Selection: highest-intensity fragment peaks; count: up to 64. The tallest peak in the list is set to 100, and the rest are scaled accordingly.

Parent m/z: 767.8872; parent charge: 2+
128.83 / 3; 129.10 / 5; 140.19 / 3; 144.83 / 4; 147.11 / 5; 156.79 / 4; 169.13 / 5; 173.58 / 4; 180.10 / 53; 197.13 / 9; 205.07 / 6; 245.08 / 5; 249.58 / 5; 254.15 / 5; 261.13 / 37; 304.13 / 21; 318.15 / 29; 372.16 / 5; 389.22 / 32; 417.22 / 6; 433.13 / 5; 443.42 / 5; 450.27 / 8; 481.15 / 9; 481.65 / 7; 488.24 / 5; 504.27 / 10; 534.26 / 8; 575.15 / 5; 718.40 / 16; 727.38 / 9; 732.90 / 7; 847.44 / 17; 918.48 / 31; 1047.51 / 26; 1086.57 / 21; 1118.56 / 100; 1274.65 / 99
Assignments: {"y1+": 147.11, "y4+": 504.27, "y6+": 718.40, "y7+": 847.44, "y8+": 918.48, "y9+": 1047.51, "y10+": 1118.56, "y12+": 1274.65, "b2+": 261.13, "b3+": 318.15, "b4+": 417.22, "y1-H2O+": 129.10, "b2-CH4SO+": 197.13, "b3-CH4SO+": 254.15, "a4+": 389.22, "internal M(ox)G": 205.07, "internal DE": 245.08, "internal M(ox)GV": 304.13}
Leading candidate: IM(ox)GVAEAETIDELK (confident, 99%)
PTMs: oxidation on M2 | Molecular formula: C65H111N15O25S | Precursor error: +0.1 ppm | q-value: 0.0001 | Neutral mass: 1533.760 Da

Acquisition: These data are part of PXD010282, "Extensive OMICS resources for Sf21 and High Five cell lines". The study covers Spodoptera frugiperda and Trichoplusia ni. Sample details: strain: High Five; material: cells; extract: tryptic peptides, high pH reversed-phase prefractionated; method: MaxQuant Andromeda peak list, HCD FTMS. Enzymatic digestion was performed using trypsin. The software merged each recognised isotope cluster into one peak at charge 1.